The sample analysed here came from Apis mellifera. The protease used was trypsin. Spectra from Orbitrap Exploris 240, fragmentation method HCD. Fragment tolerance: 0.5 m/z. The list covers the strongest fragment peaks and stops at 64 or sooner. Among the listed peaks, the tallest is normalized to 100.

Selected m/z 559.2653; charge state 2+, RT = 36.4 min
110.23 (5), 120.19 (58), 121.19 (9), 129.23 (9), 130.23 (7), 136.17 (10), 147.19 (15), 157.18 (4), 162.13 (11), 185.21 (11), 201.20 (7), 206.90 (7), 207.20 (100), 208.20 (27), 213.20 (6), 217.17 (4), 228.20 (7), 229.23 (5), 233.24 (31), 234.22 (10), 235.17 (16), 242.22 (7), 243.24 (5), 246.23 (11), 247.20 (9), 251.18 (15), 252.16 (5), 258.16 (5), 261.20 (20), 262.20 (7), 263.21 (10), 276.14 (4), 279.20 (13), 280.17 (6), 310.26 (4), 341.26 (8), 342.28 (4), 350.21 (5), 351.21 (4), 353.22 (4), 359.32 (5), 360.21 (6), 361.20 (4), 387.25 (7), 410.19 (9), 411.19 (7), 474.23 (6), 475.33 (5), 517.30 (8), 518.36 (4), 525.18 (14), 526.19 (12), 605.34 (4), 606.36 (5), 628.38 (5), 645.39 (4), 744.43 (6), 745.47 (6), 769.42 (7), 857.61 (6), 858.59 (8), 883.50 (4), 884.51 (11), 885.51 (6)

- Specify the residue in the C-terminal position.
  K = lysine.

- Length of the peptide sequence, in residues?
  Number of residues: 9.

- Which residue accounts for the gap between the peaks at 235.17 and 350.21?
  The separation is 115.04, consistent with aspartate (D) at residue mass 115.03.

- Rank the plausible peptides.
  SFDYMDIVK
How sure: 99%

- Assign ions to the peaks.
  120.19 F immonium
129.23 y1-H2O
136.17 Y immonium
147.19 y1
207.20 a2
217.17 b2-H2O
228.20 y2-H2O
235.17 b2
246.23 y2
341.26 y3-H2O
350.21 b3
359.32 y3
474.23 y4
605.34 y5
883.50 y7

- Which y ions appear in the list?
  y1, y2, y3, y4, y5 and y7.

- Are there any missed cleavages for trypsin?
  No missed cleavages.

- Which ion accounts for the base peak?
  m/z 207.20 = a2; the first 2 residues (SF), charge 1+, minus CO.